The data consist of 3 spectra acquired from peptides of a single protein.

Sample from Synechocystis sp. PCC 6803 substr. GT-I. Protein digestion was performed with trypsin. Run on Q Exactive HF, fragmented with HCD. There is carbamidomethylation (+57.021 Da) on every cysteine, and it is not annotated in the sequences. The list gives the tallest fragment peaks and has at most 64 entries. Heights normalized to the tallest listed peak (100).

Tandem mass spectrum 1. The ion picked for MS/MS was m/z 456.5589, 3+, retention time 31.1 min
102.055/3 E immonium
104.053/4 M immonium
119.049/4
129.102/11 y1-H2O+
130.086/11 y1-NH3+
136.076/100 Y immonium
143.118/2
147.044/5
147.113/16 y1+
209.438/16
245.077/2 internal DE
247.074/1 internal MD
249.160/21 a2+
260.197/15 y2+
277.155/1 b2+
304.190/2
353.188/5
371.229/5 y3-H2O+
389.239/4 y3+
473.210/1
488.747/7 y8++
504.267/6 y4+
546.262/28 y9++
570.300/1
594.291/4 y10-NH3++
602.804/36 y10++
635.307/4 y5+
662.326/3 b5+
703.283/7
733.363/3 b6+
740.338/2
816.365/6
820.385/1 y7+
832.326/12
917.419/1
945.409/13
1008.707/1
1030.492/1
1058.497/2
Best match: YLDRNAMDELK (secure, 99%)

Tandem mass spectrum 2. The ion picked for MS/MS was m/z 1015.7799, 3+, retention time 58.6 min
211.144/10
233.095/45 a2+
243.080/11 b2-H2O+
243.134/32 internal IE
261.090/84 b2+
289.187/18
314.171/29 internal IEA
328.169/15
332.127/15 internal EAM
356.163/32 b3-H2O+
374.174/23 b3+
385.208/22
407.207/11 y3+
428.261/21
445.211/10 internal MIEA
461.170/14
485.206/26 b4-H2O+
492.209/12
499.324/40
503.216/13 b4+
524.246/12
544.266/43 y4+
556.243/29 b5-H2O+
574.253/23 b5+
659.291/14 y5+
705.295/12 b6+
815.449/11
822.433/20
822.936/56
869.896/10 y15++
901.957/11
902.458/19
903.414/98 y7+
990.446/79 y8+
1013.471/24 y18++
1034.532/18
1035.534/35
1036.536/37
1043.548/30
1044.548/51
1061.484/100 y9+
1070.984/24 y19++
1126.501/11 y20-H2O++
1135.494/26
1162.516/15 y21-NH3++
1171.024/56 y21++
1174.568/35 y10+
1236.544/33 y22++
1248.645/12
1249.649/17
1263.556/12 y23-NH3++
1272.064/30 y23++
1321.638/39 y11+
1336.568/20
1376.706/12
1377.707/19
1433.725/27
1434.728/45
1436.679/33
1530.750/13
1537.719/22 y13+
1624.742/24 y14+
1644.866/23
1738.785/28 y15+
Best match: EMIEAMAEDSSLNSTDFIASPFDHMTR (secure, 99%)

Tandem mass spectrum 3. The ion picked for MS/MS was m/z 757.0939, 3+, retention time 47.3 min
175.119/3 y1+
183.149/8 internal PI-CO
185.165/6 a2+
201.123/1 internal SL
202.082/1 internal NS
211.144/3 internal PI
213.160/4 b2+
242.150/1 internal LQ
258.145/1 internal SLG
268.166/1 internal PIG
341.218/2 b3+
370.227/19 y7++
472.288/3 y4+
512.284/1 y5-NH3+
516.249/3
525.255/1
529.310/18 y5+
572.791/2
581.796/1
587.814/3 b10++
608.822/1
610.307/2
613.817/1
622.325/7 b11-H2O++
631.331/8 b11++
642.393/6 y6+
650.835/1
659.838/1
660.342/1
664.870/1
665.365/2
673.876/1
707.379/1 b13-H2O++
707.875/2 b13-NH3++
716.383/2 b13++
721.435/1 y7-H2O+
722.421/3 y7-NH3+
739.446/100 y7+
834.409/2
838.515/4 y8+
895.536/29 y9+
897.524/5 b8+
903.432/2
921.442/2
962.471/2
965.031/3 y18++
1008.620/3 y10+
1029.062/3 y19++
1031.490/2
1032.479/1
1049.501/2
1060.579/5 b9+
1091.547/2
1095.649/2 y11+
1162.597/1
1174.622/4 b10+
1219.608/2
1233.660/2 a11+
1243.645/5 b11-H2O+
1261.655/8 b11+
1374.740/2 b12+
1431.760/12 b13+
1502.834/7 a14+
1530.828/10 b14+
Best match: VLQGLRETYNSLGVPIGPTVR (secure, 99%)

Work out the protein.
Allophycocyanin subunit beta-18 (apcF, P74551).

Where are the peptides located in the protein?
YLDRNAMDELK (18-28), VLQGLRETYNSLGVPIGPTVR (109-129), EMIEAMAEDSSLNSTDFIASPFDHMTR (136-162).

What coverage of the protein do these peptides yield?
35% coverage, from 59 of 169 residues.